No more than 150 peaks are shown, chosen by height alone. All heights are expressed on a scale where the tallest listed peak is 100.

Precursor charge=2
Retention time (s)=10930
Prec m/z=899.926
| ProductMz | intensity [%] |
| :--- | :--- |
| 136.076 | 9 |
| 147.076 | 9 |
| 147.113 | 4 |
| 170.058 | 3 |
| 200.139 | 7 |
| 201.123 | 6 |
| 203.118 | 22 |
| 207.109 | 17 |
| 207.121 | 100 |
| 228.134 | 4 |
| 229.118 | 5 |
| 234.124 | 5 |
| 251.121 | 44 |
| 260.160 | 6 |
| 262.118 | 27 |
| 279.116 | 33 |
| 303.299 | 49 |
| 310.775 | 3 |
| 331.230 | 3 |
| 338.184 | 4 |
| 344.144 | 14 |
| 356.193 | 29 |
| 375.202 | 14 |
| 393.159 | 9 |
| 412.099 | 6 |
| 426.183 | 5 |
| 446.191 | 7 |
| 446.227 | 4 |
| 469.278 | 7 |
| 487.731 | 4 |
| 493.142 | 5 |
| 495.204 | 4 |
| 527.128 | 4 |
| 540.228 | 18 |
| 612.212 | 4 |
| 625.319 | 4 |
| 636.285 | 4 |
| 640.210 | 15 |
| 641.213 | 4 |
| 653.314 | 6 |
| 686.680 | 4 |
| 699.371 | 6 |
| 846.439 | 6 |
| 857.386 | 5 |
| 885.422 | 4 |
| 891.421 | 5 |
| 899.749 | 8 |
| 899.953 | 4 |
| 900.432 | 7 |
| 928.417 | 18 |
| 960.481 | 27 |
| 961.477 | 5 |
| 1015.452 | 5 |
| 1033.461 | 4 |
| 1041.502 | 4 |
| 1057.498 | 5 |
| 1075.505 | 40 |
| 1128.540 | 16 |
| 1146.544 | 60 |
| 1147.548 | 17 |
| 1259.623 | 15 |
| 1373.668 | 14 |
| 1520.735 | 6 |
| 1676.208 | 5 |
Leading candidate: FMFNIADGGFTELHSL, probability 99%
Molecular formula: C83H119N19O24S
Intensity explained: 55%
Bond coverage: 10 of 15
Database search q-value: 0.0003
Taxon: Mus musculus
Measured neutral mass: 1797.837 Da
Peptide ends: one end was not made by the enzyme
Order not shown by the fragments: F1-M2, T11-E12, H14-L16
Fragment matches: 1146.544: y(11), 251.121: a(2), 1075.505: y(10), 279.116: b(2), 356.193: y(3), 262.118: int FN, 960.481: y(9), 540.228: b(4), 1147.548: y(11)+i, 1128.540: y(11)-H2O, 1259.623: y(12), 375.202: int FNI, 1373.668: y(13), 393.159: int MFN, 200.139: int NI-CO, 469.278: y(4), 201.123: y(2)-H2O, 1520.735: y(14), 846.439: y(7), 699.371: y(6), 653.314: b(5), 1057.498: y(10)-H2O, 234.124: int FN-CO, 891.421: precursor-NH3^2, 961.477: y(9)+i, 426.183: b(3), 228.134: int NI, 636.285: b(5)-NH3, 338.184: y(3)-H2O, 625.319: a(5)

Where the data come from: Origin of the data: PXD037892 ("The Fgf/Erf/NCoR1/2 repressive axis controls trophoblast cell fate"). Material from Mus musculus was analysed. Experimental condition: strain: TSGFP trophoblast stem cell line; material: trophoblast stem cells; genotype: Tbl1x-3xFlag overexpression; treatment: PD0325901; dose: 3 µM; extract: anti-FLAG co-immunoprecipitation of nuclear extract, on-bead digest; method: Q Exactive HF. Proteins were proteolysed with trypsin. The fragmentation method was HCD.